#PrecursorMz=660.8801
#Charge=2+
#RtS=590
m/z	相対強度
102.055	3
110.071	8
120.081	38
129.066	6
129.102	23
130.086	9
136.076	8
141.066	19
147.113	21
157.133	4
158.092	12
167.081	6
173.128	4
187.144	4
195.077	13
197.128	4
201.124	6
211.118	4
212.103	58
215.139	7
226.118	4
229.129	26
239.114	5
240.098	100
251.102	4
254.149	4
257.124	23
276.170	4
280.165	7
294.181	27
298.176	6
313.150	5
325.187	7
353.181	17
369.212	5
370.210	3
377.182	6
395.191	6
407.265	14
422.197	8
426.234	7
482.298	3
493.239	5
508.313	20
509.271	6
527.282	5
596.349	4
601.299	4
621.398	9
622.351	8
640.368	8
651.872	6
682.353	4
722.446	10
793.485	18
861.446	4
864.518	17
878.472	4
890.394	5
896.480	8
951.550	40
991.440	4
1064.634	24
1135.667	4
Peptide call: [Carbamidomethyl]-QALSAATLTLFK (uncertain, 60%)
Annotation:
m/z 120.08: immonium F
m/z 129.10: y1-H2O
m/z 130.09: y1-NH3
m/z 147.11: y1
m/z 158.09: a1
m/z 173.13: internal LS-CO
m/z 187.14: internal TL-CO
m/z 197.13: internal TL-H2O
m/z 201.12: internal LS
m/z 215.14: internal TL
m/z 229.13: a2
m/z 239.11: b2-H2O
m/z 240.10: b2-NH3
m/z 257.12: b2
m/z 276.17: y2-H2O
m/z 294.18: y2
m/z 353.18: b3-NH3
m/z 370.21: b3
m/z 407.27: y3
m/z 508.31: y4
m/z 621.40: y5
m/z 651.87: parent-H2O^2
m/z 682.35: b7-H2O
m/z 722.45: y6
m/z 793.49: y7
m/z 864.52: y8
m/z 896.48: b9-H2O
m/z 951.55: y9
m/z 1064.63: y10
m/z 1135.67: y11

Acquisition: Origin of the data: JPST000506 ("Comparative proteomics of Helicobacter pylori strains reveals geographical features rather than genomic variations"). The study profiles the whole proteomes of 7 Helicobacter pylori strains by LC-MS/MS. It searches the data against a non-redundant tryptic peptide database built from 52 sequenced H. pylori genomes, so that strains without a sequenced genome can also be analysed. Strains are clustered by proteome profile and compared with genome-based clustering, and phosphorylation sites are identified. enzyme=trypsin.